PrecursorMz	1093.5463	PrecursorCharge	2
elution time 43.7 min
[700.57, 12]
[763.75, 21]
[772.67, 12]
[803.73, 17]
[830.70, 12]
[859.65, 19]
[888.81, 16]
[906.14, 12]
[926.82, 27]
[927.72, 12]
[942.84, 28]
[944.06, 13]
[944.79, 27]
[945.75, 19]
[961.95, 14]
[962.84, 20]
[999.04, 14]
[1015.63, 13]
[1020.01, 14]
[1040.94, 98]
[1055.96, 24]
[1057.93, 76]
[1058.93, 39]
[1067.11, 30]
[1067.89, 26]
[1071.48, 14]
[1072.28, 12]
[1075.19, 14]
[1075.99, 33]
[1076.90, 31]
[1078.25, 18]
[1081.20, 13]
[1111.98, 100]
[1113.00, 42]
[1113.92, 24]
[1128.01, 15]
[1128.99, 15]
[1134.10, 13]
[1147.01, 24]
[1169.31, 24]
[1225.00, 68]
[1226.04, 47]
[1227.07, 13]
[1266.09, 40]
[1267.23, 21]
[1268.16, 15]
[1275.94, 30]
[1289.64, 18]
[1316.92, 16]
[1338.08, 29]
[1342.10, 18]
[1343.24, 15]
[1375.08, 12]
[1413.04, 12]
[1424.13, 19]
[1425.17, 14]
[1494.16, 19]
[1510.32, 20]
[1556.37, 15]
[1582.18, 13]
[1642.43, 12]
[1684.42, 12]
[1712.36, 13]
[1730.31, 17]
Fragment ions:
763.75	y7
926.82	y8 +Y
1040.94	y9 +N
1111.98	y10 +A
1225.00	y11 +I
1338.08	y12 +I
1582.18	y14 +DE
962.84	b8
1075.99	b9 +I
1147.01	b10 +A
1424.13	b12 +NY
944.79	b8-H2O
1057.93	b9-H2O
1128.99	b10-H2O
927.72	y8 isotope
1058.93	b9-H2O isotope
1113.00	y10 isotope
1226.04	y11 isotope
1425.17	b12 isotope
Sequences that fit:
  NTLEFDEIIANYSLSSLEK: probable, 90%
Modifications: none
Monoisotopic mass: 2185.0790 Da
Matched intensity: 48%
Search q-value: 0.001
Source protein: Peptidase M13 family protein (TS59_0552, A0AAE2EJJ2)
Position in protein: 82-100
Precursor neutral mass: 2185.078 Da
Order not fixed by the main ion series: N1-F5, D6-E7, S13-K19

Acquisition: Organisms in this study: Mycoplasmoides genitalium G37 and Mycoplasma mycoides subsp. capri str. GM12. Stationary-phase cells grown in SP4 with maltose, PBS-washed, osmotically lysed, membranes pelleted at 36,000 x g; Rapigest, reduction/alkylation, trypsin/Lys-C digest, C18 cleanup; nanoLC C18 on Orbitrap Velos Pro, top-18 CID DDA. Sample details: strain: JCVI-Syn3A; material: membrane-enriched cell fraction; genotype: synthetic minimal genome; medium: SP4 medium with 3 mg/mL maltose; time: stationary phase; extract: trypsin/Lys-C digest, C18 cleanup. Protease used: trypsin. The instrument in this experiment was LTQ Orbitrap Velos Pro. Fragment m/z values are accurate only to about 0.5.